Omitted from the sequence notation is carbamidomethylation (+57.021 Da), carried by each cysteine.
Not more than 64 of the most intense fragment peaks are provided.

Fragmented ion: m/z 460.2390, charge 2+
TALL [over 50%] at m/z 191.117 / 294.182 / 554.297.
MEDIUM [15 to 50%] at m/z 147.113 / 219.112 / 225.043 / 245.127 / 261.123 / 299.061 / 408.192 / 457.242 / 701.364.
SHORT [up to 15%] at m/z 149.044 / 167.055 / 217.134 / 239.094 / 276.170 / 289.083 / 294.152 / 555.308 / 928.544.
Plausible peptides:
1) AFFPYFK | 99%
Molecular formula: C50H62N8O9
Theoretical neutral mass: 918.4640 Da
Error: -0.6 ppm
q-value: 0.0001
Precursor neutral mass: 918.463 Da
Ion assignments: 147.11 y1; 191.12 a2; 217.13 FP-CO internal; 219.11 b2; 245.13 FP internal; 261.12 PY internal; 276.17 y2-H2O; 294.18 y2; 408.19 FPY internal; 457.24 y3; 554.30 y4; 701.36 y5

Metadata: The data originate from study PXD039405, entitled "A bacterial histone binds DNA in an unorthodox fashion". Sample conditions: organism: Bdellovibrio bacteriovorus; material: cells; extract: whole cell extract; method: Q Exactive, HCD, 120 min gradient. Proteins were cut into peptides with trypsin. Fragment ions were generated by HCD.